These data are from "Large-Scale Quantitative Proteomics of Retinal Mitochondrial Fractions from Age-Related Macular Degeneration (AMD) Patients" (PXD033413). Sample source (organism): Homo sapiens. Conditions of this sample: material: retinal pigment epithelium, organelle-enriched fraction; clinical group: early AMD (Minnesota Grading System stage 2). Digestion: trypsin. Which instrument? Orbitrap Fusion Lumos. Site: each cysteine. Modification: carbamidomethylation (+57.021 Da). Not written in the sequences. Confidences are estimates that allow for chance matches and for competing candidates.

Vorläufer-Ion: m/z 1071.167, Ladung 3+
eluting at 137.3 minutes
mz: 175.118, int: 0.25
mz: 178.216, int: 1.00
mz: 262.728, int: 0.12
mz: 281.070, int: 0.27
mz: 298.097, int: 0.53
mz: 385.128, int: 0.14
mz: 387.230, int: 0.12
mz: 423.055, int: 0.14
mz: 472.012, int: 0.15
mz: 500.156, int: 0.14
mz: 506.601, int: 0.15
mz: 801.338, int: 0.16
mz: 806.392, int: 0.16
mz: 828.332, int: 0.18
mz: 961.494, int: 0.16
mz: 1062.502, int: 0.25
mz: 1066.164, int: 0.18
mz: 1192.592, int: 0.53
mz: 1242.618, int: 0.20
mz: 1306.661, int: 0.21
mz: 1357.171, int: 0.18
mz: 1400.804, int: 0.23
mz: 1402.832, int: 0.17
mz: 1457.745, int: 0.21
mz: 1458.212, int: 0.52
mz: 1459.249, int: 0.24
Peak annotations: y1 (175.118) | b2 (298.097) | b3 (385.128) | b4 (500.156) | b7 (828.332) | y7 (961.494) | y17++ (1062.502) | y19++ (1192.592)
Match: CHSDTQVFLCSLFAPVCLDRPIYPCR
Probability correct: 90%
PTMs: only the fixed ones
Explained intensity: 33%
Backbone bonds with an ion: 7 of 25
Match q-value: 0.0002
Observed mass: 3210.479 Da